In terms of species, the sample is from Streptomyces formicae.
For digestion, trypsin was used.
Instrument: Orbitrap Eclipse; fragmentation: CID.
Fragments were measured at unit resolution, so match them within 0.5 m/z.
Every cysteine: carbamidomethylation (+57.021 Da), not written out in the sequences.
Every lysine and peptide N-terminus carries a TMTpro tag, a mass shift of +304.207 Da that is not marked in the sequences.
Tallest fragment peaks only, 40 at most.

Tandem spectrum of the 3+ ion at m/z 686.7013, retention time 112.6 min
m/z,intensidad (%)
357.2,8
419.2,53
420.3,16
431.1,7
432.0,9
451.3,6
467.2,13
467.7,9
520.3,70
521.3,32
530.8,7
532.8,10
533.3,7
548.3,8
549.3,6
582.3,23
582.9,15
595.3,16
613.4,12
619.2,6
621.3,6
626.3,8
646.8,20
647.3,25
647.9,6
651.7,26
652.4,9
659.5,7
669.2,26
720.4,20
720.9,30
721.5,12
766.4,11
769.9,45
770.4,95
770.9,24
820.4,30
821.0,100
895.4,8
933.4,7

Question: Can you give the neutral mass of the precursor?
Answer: Subtract 1.00728 from the m/z and multiply the result by 3: 2057.082 Da.

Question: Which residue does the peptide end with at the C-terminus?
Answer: Arginine, symbol R.

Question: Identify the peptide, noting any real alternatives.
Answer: TDLAEVMVEFVTPFR (0.99)

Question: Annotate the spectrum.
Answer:
419.2 y3
420.3 y3 13C
520.3 y4
532.8 b7++
582.3 b8++
619.2 y5
647.3 b9++
720.4 b10++
766.4 y6
770.4 b11++
820.4 b12++
895.4 y7

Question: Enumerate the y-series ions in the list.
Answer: y3, y4, y5, y6 and y7.